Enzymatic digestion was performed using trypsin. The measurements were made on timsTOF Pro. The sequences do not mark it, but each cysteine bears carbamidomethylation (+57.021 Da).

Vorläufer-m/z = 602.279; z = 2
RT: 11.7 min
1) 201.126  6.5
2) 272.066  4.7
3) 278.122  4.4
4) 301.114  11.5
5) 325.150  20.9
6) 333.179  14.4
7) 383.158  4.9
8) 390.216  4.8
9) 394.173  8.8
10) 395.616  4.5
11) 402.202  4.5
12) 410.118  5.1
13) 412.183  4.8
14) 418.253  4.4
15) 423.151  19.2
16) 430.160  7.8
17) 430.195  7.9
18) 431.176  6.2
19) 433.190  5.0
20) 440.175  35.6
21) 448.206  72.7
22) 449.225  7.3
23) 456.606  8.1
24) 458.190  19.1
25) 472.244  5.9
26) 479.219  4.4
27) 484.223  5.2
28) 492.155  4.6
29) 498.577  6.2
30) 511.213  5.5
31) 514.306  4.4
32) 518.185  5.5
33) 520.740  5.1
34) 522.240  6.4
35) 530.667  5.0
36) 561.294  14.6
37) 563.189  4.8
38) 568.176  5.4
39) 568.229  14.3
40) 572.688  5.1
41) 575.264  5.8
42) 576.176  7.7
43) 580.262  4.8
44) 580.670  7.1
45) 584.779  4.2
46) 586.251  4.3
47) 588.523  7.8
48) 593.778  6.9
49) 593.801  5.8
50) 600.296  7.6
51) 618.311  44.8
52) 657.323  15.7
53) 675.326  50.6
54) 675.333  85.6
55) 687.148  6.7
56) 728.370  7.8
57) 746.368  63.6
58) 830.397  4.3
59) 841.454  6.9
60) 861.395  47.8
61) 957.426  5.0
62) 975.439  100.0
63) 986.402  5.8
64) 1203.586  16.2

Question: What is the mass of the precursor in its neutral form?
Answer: A neutral mass of 1202.543 Da follows from (m/z − 1.00728) × 2.

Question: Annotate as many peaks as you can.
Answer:
- y3+ +GEK, 333.179
- y4+ +N[Deamidated], 448.206
- y5+ +I, 561.294
- y6+ +G, 618.311
- y7+ +G, 675.333
- y8+ +A, 746.368
- y9+ +D, 861.395
- y10+ +N, 975.439
- b4+, 458.190
- b6+ +AG, 586.251
- y4-H2O+, 430.195
- y4-NH3+, 431.176
- y6-H2O+, 600.296
- y7-H2O+, 657.323
- y8-H2O+, 728.370
- y10-H2O+, 957.426
- y10-H2O++, 479.219
- b3-H2O+, 325.150
- b4-H2O+, 440.175
- b5-H2O+, 511.213
- a2+, 201.126
- int NDA, 301.114

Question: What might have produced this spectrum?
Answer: EVNDAGGIN[Deamidated]GEK
How sure: 99%
Could also be: none found

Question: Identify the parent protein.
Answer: Leu/Ile/Val-binding protein homolog 1 (BruAb1_1767, Q57B99), residues 54 to 65.

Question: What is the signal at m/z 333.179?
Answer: The peak at m/z 333.179 is assigned to y3+, which represents the last 3 residues (GEK), charge 1+.

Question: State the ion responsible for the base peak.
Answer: The peak at m/z 975.439 is assigned to y10+, which represents the last 10 residues (NDAGGINGEK), charge 1+.